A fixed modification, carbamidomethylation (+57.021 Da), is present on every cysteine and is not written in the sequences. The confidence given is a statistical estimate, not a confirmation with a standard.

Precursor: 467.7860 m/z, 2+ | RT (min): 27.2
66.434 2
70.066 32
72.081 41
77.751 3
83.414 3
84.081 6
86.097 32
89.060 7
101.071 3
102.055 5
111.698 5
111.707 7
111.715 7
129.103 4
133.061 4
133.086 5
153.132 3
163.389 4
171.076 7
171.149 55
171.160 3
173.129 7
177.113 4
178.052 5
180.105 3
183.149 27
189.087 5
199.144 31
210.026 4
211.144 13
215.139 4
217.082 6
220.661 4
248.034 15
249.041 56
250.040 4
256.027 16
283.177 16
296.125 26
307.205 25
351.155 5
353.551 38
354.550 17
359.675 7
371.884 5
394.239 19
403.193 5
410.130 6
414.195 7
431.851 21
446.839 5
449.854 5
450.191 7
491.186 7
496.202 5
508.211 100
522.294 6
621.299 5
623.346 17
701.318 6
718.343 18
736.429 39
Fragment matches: 153.132 (y(1)) | 307.205 (y(3)) | 394.239 (y(4)) | 522.294 (y(5)) | 623.346 (y(6)) | 736.429 (y(7)) | 199.144 (b(2)) | 171.149 (a(2)) | 414.195 (int. TQSP) | 70.066 (imm(P)) | 72.081 (imm(V)) | 86.097 (imm(L/I)) | 101.071 (imm(Q))
Hits:
1. VVITQSPGK(+6.02) (almost certain, 99%)
Modified residues: a heavy SILAC label on K9 | Calculated monoisotopic mass: 933.5591 Da | Mass error: -1.7 ppm | Neutral mass: 933.557 Da

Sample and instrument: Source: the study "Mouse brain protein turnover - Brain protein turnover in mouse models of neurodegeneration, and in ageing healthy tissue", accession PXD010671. The sample was taken from Mus musculus. The sample: medium: heavy lysine (13C6-lysine) diet. Proteolytic enzyme: trypsin. MS/MS on Q Exactive, fragmentation by HCD.